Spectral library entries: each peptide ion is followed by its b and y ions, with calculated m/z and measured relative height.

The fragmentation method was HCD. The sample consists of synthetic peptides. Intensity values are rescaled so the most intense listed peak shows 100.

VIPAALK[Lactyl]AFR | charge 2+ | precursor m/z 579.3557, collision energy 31
<pre>
(175.1190 12) = y1
(213.1598 14) = b2
(310.2125 1) = b3
(322.1874 8) = y2
(353.7159 1) = y5(2+)
(381.2496 1) = b4
(389.2345 1) = y6(2+)
(393.2245 12) = y3
(424.7531 1) = y7(2+)
(452.2867 1) = b5
(473.2794 100) = y8(2+)
(529.8215 1) = y9(2+)
(593.3406 18) = y4
(706.4246 13) = y5
(777.4617 41) = y6
(836.5240 1) = b8
(848.4988 28) = y7
(945.5516 60) = y8
(1058.6357 1) = y9
</pre>

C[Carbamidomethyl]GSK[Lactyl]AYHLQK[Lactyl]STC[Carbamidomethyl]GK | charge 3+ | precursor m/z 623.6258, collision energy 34
<pre>
(147.1128 83) = y1
(204.1343 91) = y2
(552.2446 12) = y5
(702.8325 9) = b11(2+)
(854.9198 100) = y14(2+)
</pre>

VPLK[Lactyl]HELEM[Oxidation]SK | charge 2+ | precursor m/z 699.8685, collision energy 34
<pre>
(147.1128 26) = y1
(197.1284 33) = b2
(234.1448 26) = y2
(310.2125 10) = b3
(381.1802 18) = y3
(388.7187 2) = b6(2+)
(445.2078 9) = y7(2+)
(509.7820 5) = b8(2+)
(510.2228 9) = y4
(510.3286 21) = b4
(545.2659 32) = y8(2+)
(583.2997 3) = b9(2+)
(601.8079 9) = y9(2+)
(623.3069 16) = y5
(647.3875 6) = b5
(650.3343 100) = y10(2+)
(752.3495 22) = y6
(776.4301 10) = b6
(889.4084 58) = y7
(889.5142 10) = b7
(1018.5568 13) = b8
(1089.5245 23) = y8
(1165.5922 5) = b9
(1202.6085 18) = y9
(1299.6613 7) = y10
</pre>

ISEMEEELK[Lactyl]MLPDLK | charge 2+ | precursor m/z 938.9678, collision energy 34
<pre>
(147.1128 23) = y1
(201.1234 12) = b2
(260.1969 49) = y2
(330.1660 13) = b3
(375.2238 12) = y3
(461.2065 4) = b4
(472.2766 100) = y4
(585.3607 19) = y5
(590.2490 3) = b5
(716.4011 11) = y6
(848.3342 6) = b7
(916.5172 10) = y7
(1029.6013 5) = y8
(1158.6439 9) = y9
(1287.6865 9) = y10
(1416.7290 5) = y11
</pre>

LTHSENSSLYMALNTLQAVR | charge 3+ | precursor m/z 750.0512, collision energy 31
<pre>
(175.1190 100) = y1
(215.1390 23) = b2
(274.1874 8) = y2
(345.2245 7) = y3
(352.1979 6) = b3
(385.1774 14) = b7(2+)
(401.2325 2) = y7(2+)
(428.6934 7) = b8(2+)
(473.2831 27) = y4
(485.2354 21) = b9(2+)
(566.7671 14) = b10(2+)
(586.3671 17) = y5
(632.2874 6) = b11(2+)
(640.3450 2) = y11(2+)
(682.3155 10) = b6
(687.4148 36) = y6
(724.3480 11) = b13(2+)
(769.3475 8) = b7
(801.4577 85) = y7
(856.3795 16) = b8
(914.5418 34) = y8
(952.4645 1) = b17(2+)
(969.4636 45) = b9
(985.5789 45) = y9
(987.9831 1) = b18(2+)
(1116.6194 8) = y10
(1132.5270 45) = b10
(1279.6827 5) = y11
(1334.6045 2) = b12
(1392.7667 3) = y12
(1447.6886 1) = b13
</pre>